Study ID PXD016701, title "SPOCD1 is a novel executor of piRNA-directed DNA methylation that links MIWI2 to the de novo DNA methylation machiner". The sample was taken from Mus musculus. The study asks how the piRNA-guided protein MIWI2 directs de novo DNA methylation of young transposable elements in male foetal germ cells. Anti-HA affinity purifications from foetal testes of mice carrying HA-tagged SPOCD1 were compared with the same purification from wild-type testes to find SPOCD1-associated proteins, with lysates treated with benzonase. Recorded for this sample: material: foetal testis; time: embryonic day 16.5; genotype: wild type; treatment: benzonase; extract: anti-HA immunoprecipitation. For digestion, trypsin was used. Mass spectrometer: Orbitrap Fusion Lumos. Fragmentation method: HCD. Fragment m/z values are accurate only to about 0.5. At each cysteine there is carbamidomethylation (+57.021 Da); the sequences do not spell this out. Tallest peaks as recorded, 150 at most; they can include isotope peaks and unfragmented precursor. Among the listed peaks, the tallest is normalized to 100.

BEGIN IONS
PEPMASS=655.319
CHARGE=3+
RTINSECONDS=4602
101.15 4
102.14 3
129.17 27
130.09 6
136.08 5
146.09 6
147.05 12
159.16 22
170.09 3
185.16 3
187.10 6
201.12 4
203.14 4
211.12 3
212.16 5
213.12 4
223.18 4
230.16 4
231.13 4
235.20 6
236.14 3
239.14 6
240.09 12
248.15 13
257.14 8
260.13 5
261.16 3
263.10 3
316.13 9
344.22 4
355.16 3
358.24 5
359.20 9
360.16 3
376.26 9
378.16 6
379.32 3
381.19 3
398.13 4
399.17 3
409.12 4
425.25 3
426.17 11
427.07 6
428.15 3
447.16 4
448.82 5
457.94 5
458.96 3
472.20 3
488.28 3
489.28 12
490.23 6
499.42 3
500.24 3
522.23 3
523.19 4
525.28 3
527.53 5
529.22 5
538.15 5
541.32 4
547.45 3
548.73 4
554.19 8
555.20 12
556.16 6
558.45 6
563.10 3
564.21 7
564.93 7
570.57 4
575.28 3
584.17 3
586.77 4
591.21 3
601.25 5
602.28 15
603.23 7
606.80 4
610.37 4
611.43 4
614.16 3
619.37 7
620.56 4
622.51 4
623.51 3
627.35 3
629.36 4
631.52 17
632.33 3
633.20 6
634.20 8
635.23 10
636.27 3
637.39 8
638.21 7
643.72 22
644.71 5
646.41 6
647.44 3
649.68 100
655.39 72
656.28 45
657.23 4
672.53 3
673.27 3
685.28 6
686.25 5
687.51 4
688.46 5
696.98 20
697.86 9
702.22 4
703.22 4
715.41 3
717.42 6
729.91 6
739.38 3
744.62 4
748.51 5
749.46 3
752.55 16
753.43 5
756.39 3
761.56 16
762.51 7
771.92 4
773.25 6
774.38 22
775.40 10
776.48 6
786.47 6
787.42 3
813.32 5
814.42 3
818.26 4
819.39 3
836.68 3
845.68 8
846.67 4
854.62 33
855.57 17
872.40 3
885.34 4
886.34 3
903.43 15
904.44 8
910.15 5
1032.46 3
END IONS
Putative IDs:
- QQWEMKTEEGDLLQTK [confident]
Mods: none
Molecular formula: C84H134N22O30S
Calculated mass: 1962.9357 Da
Share of listed intensity explained: 39%
Cleavages seen: 13 of 15
From protein: Structural maintenance of chromosomes protein 2 (Smc2, Q8CG48)
Residues: 717-732
Precursor neutral mass: 1962.935 Da
Annotated peaks: 129.17: b2²⁺ or y1-H2O, 147.05: y1, 159.16: immonium W, 240.09: b2-NH3, 248.15: y2, 257.14: b2, 359.20: y3-NH3 or y6²⁺, 376.26: y3, 426.17: b3-NH3, 489.28: y4, 555.20: b4-NH3, 602.28: y5, 603.23: y5 M+1, 631.52: y11²⁺, 649.68: parent-H2O³⁺, 696.98: y12²⁺, 717.42: y6, 752.55: y13-H2O²⁺, 761.56: y13²⁺, 774.38: y7, 775.40: y7 M+1, 854.62: y14²⁺, 903.43: y8, 904.44: y8 M+1, 1032.46: y9